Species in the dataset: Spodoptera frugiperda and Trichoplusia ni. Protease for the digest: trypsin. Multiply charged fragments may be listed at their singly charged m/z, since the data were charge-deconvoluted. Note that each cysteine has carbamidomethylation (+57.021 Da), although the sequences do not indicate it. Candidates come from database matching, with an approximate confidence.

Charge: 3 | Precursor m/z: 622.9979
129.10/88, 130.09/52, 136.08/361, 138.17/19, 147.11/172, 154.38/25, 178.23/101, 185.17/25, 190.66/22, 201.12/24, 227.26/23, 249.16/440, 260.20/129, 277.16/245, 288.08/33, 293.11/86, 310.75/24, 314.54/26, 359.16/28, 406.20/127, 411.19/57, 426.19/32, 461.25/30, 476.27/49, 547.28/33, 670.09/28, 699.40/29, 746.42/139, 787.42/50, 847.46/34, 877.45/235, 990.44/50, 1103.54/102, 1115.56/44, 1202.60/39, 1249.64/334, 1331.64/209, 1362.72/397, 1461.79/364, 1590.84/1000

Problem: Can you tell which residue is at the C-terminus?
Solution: Lysine [K].

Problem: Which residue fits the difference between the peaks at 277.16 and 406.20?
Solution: The gap equals 129.04 and corresponds to glutamate (E), which has a residue mass of 129.04.

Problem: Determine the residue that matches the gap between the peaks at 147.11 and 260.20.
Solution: A residue mass of 113.08, that of leucine or isoleucine (L/I), matches the observed gap of 113.09.

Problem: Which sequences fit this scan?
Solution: LYEVLGVTRSASDSEIK
Conf.: 99%

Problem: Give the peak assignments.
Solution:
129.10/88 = y1-H2O, 130.09/52 = y1-NH3, 136.08/361 = imm. Y, 138.17/19 = unassigned, 147.11/172 = y1, 154.38/25 = unassigned, 178.23/101 = unassigned, 185.17/25 = unassigned, 190.66/22 = unassigned, 201.12/24 = internal VT, 227.26/23 = unassigned, 249.16/440 = a2, 260.20/129 = y2, 277.16/245 = b2, 288.08/33 = unassigned, 293.11/86 = internal YE, 310.75/24 = unassigned, 314.54/26 = unassigned, 359.16/28 = unassigned, 406.20/127 = b3, 411.19/57 = unassigned, 426.19/32 = unassigned, 461.25/30 = unassigned, 476.27/49 = y4, 547.28/33 = y10^2, 670.09/28 = unassigned, 699.40/29 = unassigned, 746.42/139 = unassigned, 787.42/50 = y15-NH3^2, 847.46/34 = unassigned, 877.45/235 = y16^2, 990.44/50 = unassigned, 1103.54/102 = unassigned, 1115.56/44 = unassigned, 1202.60/39 = unassigned, 1249.64/334 = y12, 1331.64/209 = unassigned, 1362.72/397 = y13, 1461.79/364 = y14, 1590.84/1000 = y15